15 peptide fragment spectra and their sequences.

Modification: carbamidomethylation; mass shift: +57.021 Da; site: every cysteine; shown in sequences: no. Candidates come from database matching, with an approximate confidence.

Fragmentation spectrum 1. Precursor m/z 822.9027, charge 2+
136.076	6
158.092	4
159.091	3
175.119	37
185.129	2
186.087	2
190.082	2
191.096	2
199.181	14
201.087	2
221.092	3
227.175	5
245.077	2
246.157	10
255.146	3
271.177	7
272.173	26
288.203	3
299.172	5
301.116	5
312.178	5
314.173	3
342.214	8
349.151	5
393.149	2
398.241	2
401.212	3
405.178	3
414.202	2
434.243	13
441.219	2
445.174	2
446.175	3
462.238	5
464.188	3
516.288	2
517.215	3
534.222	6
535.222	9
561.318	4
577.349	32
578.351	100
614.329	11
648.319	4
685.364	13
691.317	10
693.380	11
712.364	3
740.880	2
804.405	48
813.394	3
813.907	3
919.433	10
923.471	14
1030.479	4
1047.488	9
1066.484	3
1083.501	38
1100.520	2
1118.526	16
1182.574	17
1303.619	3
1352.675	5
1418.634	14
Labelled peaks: 175.119 = y1, 312.178 = y2, 441.219 = y3, 691.317 = y5, 804.405 = y6, 919.433 = y7, 1047.488 = y8, 1118.526 = y9, 1303.619 = y11, 1418.634 = y12, 227.175 = b2, 158.092 = y1-NH3, 1100.520 = y9-H2O, 199.181 = a2, 813.907 = precursor-H2O++, 301.116 = int(DGQ), 414.202 = int(IDGQ), 136.076 = imm. Y
Proposed sequence: LIDGQAQDISYEHR
Reliability: 99%
PTMs: none; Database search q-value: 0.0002; Species: Streptomyces rimosus
Likely interfering peptide: YGAGLVCTHAGGVEPR, charge 2, m/z 822.40; its peaks: 221.092 = b2, 272.173 = y2, 349.151 = b4, 401.212 = y3, 462.238 = b5, 614.329 = y6, 685.364 = y7, 923.471 = y9, 1030.479 = b10, 1083.501 = y10, 1182.574 = y11, 1352.675 = y13

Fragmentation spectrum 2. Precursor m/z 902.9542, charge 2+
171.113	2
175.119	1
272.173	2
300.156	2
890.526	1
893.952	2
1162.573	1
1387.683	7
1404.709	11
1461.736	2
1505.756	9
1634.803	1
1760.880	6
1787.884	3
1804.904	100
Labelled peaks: 175.119 = y1, 272.173 = y2, 890.526 = y7, 1404.709 = y11, 1505.756 = y12, 1634.803 = y13, 171.113 = b2, 300.156 = b3, 1162.573 = y9-NH3, 1387.683 = y11-NH3, 893.952 = precursor-H2O++, 1804.904 = precursor
Proposed sequence: VAETPQCETTIFRPR
Reliability: 90%
PTMs: only the fixed ones; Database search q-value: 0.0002; Species: Streptomyces rimosus

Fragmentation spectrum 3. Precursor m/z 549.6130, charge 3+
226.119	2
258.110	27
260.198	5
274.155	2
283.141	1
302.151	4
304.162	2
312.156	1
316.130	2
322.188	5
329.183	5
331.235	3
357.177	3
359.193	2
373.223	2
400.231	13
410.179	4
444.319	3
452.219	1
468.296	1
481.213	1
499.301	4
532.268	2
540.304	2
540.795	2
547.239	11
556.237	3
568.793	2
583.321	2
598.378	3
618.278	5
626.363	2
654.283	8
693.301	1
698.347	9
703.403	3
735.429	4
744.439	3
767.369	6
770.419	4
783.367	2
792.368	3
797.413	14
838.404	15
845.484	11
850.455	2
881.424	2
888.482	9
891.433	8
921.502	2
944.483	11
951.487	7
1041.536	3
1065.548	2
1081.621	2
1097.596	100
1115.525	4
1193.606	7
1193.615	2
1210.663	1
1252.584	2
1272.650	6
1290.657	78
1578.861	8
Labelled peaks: 400.231 = y3, 499.301 = y4, 598.378 = y5, 735.429 = y6, 850.455 = y7, 921.502 = y8, 1065.548 = y10, 568.793 = y11++, 1193.606 = y12, 1290.657 = y13, 258.110 = b3, 357.177 = b4, 1272.650 = y13-H2O, 329.183 = a4, 226.119 = int(PGA), 283.141 = int(PGAG)
Proposed sequence: GEAVPGAGSADHVVPQR
Reliability: 99%
PTMs: none; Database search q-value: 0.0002; Species: Streptomyces rimosus

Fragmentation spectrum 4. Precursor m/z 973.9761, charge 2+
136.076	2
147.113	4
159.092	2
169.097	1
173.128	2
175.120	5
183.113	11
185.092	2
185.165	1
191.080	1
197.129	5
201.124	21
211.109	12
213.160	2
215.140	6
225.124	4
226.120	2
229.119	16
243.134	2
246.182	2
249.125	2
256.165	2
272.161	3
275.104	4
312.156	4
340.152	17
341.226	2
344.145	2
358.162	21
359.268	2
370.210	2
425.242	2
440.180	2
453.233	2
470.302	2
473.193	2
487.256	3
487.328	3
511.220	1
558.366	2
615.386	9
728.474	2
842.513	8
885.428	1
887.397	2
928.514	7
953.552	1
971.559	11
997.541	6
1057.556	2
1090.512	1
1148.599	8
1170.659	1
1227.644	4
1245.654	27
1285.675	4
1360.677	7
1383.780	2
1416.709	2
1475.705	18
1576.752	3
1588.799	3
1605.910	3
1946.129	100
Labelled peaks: 175.120 = y1, 928.514 = y8, 1057.556 = y9, 1285.675 = y11, 1416.709 = y12, 1576.752 = y13, 201.124 = b2, 272.161 = b3, 183.113 = b2-H2O, 173.128 = a2
Proposed sequence: TVAVCMDLEPTEIAIER
Reliability: 90%
PTMs: only the fixed ones; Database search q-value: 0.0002; Species: Streptomyces rimosus

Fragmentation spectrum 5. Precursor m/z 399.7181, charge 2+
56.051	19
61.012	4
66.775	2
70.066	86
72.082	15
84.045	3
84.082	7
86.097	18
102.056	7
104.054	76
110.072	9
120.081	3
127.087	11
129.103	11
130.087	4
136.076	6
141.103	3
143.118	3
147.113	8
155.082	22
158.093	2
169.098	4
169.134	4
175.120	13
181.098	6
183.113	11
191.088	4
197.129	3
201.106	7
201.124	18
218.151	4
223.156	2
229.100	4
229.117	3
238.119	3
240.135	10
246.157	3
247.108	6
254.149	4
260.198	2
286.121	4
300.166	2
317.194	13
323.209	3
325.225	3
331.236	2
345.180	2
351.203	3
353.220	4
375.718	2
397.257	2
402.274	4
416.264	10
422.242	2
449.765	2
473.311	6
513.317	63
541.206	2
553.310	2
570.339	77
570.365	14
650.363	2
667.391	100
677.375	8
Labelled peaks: 175.120 = y1, 246.157 = y2, 317.194 = y3, 416.264 = y4, 513.317 = y5, 570.339 = y6, 667.391 = y7, 229.100 = b2, 286.121 = b3, 158.093 = y1-NH3, 300.166 = y3-NH3, 553.310 = y6-NH3, 650.363 = y7-NH3, 201.106 = a2, 127.087 = int(PG-CO), 155.082 = int(PG), 169.134 = int(PV-CO), 197.129 = int(PV), 254.149 = int(GPV), 351.203 = int(PGPV), 422.242 = int(PGPVA), 70.066 = imm. P, 72.082 = imm. V, 104.054 = imm. M
Proposed sequence: MPGPVAAR
Reliability: 99%
PTMs: none; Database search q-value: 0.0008; Species: Streptomyces rimosus

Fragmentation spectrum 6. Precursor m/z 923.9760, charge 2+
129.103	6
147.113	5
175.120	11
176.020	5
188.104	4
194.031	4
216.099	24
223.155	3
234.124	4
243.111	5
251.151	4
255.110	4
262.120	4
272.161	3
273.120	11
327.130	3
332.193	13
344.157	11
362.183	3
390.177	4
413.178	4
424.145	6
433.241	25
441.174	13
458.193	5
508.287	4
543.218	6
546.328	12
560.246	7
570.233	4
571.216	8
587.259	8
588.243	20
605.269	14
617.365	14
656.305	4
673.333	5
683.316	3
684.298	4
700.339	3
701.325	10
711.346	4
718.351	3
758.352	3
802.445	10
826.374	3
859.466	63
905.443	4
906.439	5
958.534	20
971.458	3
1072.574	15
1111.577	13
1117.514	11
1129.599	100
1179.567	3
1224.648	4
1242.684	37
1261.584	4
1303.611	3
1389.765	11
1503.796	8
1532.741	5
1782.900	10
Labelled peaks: 147.113 = y1, 332.193 = y3, 433.241 = y4, 546.328 = y5, 617.365 = y6, 802.445 = y8, 859.466 = y9, 958.534 = y10, 1072.574 = y11, 1129.599 = y12, 1242.684 = y13, 1389.765 = y14, 1503.796 = y15, 216.099 = b2, 273.120 = b3, 344.157 = b4, 605.269 = b6, 718.351 = b7, 129.103 = y1-H2O, 1111.577 = y12-H2O, 255.110 = b3-H2O, 327.130 = b4-NH3, 441.174 = b5-NH3, 587.259 = b6-H2O, 588.243 = b6-NH3, 700.339 = b7-H2O, 701.325 = b7-NH3, 758.352 = b8-NH3, 971.458 = b10-NH3, 188.104 = a2, 234.124 = int(NF-CO), 243.111 = int(GAN), 262.120 = int(NF), 272.161 = int(LTG), 390.177 = int(GANF)
Proposed sequence: NTGANFIGNVGGQALTGQK
Reliability: 99%
PTMs: none; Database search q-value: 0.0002; Species: Streptomyces rimosus

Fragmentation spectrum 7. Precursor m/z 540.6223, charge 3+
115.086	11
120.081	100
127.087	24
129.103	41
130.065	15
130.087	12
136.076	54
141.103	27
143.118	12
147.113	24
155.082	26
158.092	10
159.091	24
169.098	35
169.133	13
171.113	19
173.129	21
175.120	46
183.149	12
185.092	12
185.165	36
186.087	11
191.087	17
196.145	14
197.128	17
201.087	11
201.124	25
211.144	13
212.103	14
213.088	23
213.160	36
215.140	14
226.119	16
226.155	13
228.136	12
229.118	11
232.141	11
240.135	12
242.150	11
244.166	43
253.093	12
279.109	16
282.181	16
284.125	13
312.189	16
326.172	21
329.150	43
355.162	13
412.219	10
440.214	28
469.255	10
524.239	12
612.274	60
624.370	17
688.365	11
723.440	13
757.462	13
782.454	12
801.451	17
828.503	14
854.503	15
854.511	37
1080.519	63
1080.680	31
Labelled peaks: 147.113 = y1, 244.166 = y2, 757.462 = y6, 854.511 = y7, 212.103 = b2, 612.274 = b6, 129.103 = y1-H2O, 130.087 = y1-NH3, 226.155 = y2-H2O, 159.091 = imm. W
Proposed sequence: NPQTGNPGPTLWLPK
Reliability: 90%
PTMs: none; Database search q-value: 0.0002; Species: Streptomyces rimosus

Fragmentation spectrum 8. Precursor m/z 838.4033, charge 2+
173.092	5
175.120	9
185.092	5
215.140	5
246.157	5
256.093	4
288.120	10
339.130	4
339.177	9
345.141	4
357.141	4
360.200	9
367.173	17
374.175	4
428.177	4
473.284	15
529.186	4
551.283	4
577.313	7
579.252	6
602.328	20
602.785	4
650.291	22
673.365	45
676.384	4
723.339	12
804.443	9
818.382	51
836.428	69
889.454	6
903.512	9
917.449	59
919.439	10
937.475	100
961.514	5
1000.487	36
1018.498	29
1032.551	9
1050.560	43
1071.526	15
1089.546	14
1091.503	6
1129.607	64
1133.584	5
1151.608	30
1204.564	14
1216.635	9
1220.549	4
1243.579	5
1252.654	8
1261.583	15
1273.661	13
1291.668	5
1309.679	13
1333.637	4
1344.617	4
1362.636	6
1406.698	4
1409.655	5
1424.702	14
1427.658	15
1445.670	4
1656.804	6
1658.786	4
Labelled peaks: 175.120 = y1, 577.313 = y5, 676.384 = y6, 804.443 = y7, 903.512 = y8, 1032.551 = y9, 1129.607 = y10, 1216.635 = y11, 1273.661 = y12, 529.186 = b6-H2O
Proposed sequence: EGDTGSPEVQVAMLSR
Reliability: 90%
PTMs: none; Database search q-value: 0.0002; Species: Streptomyces rimosus

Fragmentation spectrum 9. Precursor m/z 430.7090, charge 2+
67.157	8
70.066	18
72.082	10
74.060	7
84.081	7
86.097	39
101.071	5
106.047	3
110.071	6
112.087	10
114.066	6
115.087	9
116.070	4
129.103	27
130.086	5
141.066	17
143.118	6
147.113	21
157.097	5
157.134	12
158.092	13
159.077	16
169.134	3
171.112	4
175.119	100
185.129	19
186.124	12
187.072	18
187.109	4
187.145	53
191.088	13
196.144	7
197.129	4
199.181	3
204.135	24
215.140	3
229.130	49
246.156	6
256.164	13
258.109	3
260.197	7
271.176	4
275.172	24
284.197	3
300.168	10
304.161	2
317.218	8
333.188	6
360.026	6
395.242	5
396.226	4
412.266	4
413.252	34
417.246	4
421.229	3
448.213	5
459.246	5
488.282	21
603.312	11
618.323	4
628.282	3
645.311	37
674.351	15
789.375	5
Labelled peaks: 175.119 = y1, 304.161 = y2, 417.246 = y3, 488.282 = y4, 603.312 = y5, 674.351 = y6, 789.375 = y7, 187.072 = b2, 258.109 = b3, 158.092 = y1-NH3, 159.077 = a2, 86.097 = imm. L/I, 112.087 = imm. R-NH3
Proposed sequence: ADADALER
Reliability: 99%
PTMs: none; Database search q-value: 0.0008; Species: Streptomyces rimosus

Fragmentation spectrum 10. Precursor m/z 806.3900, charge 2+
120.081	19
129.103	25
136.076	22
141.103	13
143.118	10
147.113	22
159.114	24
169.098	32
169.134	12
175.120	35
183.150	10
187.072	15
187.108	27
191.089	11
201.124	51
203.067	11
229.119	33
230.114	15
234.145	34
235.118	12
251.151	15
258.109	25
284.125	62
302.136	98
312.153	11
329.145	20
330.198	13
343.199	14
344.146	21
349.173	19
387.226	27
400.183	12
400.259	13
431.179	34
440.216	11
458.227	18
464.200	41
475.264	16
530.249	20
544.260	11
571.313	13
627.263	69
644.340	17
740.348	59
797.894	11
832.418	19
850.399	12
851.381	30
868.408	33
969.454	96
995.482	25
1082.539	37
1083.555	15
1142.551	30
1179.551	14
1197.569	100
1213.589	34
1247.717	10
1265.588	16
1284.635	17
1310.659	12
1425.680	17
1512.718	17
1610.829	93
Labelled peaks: 147.113 = y1, 234.145 = y2, 349.173 = y3, 464.200 = y4, 627.263 = y5, 740.348 = y6, 868.408 = y7, 969.454 = y8, 1082.539 = y9, 1197.569 = y10, 1310.659 = y11, 1425.680 = y12, 1512.718 = y13, 187.108 = b2, 302.136 = b3, 530.249 = b5, 129.103 = y1-H2O, 850.399 = y7-H2O, 851.381 = y7-NH3, 1179.551 = y10-H2O, 169.098 = b2-H2O, 284.125 = b3-H2O, 159.114 = a2, 201.124 = int(DI-CO), 203.067 = int(SD), 229.119 = int(DI), 230.114 = int(TQ), 343.199 = int(LTQ), 344.146 = int(DID), 431.179 = int(SDID), 458.227 = int(DLTQ), 136.076 = imm. Y
Proposed sequence: VSDIDLTQLYDDSK
Reliability: 99%
PTMs: none; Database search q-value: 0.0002; Species: Streptomyces rimosus

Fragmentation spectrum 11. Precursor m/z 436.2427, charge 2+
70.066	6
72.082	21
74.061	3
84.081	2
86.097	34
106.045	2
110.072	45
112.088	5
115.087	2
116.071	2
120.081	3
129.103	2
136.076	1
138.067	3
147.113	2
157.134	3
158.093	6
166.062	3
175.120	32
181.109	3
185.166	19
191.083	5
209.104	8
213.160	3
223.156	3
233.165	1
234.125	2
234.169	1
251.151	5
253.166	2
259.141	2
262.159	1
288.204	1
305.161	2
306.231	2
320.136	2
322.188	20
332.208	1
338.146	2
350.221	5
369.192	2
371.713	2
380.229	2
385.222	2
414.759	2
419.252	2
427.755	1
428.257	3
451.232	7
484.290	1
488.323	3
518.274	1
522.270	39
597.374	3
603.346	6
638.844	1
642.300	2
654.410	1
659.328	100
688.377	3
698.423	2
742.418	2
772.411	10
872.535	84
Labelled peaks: 175.120 = y1, 322.188 = y2, 451.232 = y3, 522.270 = y4, 659.328 = y5, 772.411 = y6, 213.160 = b2, 350.221 = b3, 158.093 = y1-NH3, 305.161 = y2-NH3, 642.300 = y5-NH3, 332.208 = b3-H2O, 185.166 = a2, 181.109 = int(HA-CO), 209.104 = int(HA), 223.156 = int(LH-CO), 251.151 = int(LH), 320.136 = int(HAE-H2O), 338.146 = int(HAE), 72.082 = imm. V, 86.097 = imm. L/I, 110.072 = imm. H, 112.088 = imm. R-NH3, 120.081 = imm. F
Proposed sequence: VLHAEFR
Reliability: 99%
PTMs: none; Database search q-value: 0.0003; Species: Streptomyces rimosus

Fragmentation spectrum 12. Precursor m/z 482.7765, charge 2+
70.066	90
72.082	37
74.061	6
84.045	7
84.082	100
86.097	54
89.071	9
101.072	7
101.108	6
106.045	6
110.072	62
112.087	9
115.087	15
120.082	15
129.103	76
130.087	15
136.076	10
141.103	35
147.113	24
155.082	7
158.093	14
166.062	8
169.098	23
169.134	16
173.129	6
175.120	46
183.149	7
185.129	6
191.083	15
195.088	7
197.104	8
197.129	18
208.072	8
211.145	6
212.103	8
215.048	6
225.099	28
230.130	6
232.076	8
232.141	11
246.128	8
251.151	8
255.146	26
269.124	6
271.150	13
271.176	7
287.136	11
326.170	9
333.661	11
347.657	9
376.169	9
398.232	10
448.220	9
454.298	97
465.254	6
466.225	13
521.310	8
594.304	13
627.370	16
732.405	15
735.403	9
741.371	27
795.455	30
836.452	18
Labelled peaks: 147.113 = y1, 521.310 = y5, 735.403 = y7, 836.452 = y8, 129.103 = y1-H2O, 130.087 = y1-NH3, 101.108 = a1, 72.082 = imm. V, 74.061 = imm. T, 84.082 = imm. K-NH3, 120.082 = imm. F
Proposed sequence: KTVDFGAVK
Reliability: 90%
PTMs: none; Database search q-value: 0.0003; Species: Streptomyces rimosus

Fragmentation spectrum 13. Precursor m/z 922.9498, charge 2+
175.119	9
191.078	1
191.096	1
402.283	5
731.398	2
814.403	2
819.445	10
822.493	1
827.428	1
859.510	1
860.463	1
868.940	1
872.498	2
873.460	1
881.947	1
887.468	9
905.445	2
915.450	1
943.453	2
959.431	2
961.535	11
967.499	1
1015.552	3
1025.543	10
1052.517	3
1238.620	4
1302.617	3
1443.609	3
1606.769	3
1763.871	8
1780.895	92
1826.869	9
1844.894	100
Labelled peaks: 175.119 = y1, 402.283 = y3, 1302.617 = y10, 814.403 = b8, 943.453 = b9, 1443.609 = b13, 967.499 = y8-CH4SO, 1238.620 = y10-CH4SO, 915.450 = a9, 1844.894 = precursor
Proposed sequence: GVVTADRDEHM(ox)TDVKR
Reliability: 90%
PTMs: oxidation on M11; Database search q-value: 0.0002; Species: Streptomyces rimosus

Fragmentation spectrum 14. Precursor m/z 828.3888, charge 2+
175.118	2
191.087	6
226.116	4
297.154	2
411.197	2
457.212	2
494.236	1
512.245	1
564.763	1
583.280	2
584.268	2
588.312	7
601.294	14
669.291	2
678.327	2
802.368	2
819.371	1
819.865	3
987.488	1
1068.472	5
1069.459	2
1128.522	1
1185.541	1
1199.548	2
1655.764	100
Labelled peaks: 175.118 = y1, 588.312 = y6, 987.488 = y10, 494.236 = y10++, 1199.548 = y12, 678.327 = y13++, 457.212 = b4, 669.291 = b6, 1068.472 = b10, 411.197 = b8-H2O++, 819.371 = precursor-H2O++, 819.865 = precursor-NH3++, 1655.764 = precursor
Proposed sequence: GNERPDLGNDTPASGR
Reliability: 90%
PTMs: none; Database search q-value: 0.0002; Species: Streptomyces rimosus

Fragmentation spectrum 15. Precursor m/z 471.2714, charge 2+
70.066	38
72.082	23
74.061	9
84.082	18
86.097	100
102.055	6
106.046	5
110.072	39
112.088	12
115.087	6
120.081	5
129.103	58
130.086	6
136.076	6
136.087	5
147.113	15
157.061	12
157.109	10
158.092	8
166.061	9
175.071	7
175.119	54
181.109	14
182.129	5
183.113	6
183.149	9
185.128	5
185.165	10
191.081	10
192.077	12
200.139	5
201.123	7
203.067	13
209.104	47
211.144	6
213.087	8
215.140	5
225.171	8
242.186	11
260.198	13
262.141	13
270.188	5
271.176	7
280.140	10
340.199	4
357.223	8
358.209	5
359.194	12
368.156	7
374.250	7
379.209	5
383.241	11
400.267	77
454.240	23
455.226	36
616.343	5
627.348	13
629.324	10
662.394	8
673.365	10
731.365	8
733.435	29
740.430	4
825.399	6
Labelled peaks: 175.119 = y1, 662.394 = y6, 733.435 = y7, 209.104 = b2, 280.140 = b3, 379.209 = b4, 157.109 = y1-H2O, 158.092 = y1-NH3, 181.109 = a2, 72.082 = imm. V, 86.097 = imm. L/I, 110.072 = imm. H, 112.088 = imm. R-NH3, 120.081 = imm. F
Proposed sequence: AHAVALGFR
Reliability: 90%
PTMs: none; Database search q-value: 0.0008; Species: Streptomyces rimosus

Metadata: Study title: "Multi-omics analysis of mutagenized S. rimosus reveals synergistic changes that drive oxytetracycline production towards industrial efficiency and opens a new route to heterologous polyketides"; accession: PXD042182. Origin (species): Streptomyces rimosus subsp. rimosus. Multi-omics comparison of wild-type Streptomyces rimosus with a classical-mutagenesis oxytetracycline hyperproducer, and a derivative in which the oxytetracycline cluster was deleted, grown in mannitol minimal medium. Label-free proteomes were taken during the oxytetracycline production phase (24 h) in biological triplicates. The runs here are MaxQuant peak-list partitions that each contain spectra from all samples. The protease here was trypsin. Spectrometer: Q Exactive HF. The software merged each recognised isotope cluster into one peak at charge 1.